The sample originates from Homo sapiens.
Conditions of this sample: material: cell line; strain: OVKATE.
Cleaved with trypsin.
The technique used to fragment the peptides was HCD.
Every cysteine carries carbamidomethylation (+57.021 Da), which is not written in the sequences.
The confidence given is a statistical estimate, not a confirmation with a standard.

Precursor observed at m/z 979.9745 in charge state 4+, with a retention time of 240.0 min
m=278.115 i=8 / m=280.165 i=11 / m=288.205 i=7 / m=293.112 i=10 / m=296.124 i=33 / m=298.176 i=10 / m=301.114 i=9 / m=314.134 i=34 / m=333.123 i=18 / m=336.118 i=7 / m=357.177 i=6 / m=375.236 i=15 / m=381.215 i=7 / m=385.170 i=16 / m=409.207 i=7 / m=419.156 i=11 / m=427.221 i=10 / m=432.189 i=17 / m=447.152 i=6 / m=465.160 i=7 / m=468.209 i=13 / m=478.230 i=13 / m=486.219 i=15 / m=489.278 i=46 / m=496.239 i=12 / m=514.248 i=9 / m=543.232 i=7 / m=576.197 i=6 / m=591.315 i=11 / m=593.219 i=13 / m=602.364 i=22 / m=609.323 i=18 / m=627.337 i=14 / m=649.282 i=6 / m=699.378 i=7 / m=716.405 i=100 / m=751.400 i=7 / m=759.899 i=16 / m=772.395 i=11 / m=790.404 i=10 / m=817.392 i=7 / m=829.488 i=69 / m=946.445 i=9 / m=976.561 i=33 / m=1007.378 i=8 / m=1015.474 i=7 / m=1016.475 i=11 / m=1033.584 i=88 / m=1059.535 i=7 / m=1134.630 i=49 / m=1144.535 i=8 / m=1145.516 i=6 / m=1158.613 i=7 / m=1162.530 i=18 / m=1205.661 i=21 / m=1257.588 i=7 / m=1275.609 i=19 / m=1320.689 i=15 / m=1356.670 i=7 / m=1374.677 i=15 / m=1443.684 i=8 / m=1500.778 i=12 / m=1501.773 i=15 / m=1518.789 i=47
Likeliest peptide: ESPLSLYNEELVSMNVQGDYEPTDATGFININSLR isolated at M+1 (confidence 0.85)
Chemical formula: C170H263N43O61S
Calculated monoisotopic mass: 3914.8520 Da
Bonds covered: 20 of 34
Protein: Argininosuccinate synthase (ASS1, P00966)
Observed mass: 3915.869 Da (M+1 peak)
Annotated peaks:
mz,ion
716.41,y6
1033.58,y9
829.49,y7
1134.63,y10
1518.79,y14
489.28,y4
314.13,b3
296.12,b3-H2O
976.56,y8
602.36,y5
1205.66,y11
1275.61,b11
333.12,int(SMN)
609.32,b6-H2O
1162.53,b10
432.19,int(VSMN)
759.90,y14^2
385.17,int(PTDA)
375.24,y3
486.22,int(NEEL)
1320.69,y12
1374.68,b12
1501.77,y14-NH3
627.34,b6
478.23,int(SLYN)
496.24,b5-H2O
1500.78,y14-H2O
280.17,int(SPL-H2O)
1016.48,b9-H2O isotope
772.40,b7-H2O
790.40,b7
298.18,int(SPL)
427.22,b4
293.11,int(YE)
301.11,int(QGD)
514.25,b5
1144.54,b10-H2O
278.12,int(YN)
1443.68,b13-H2O
288.21,y2
1257.59,b11-H2O
336.12,int(GDY)
699.38,y6-NH3
1015.47,b9-H2O
409.21,b4-H2O
465.16,int(GDYE)
1356.67,b12-H2O
1145.52,b10-NH3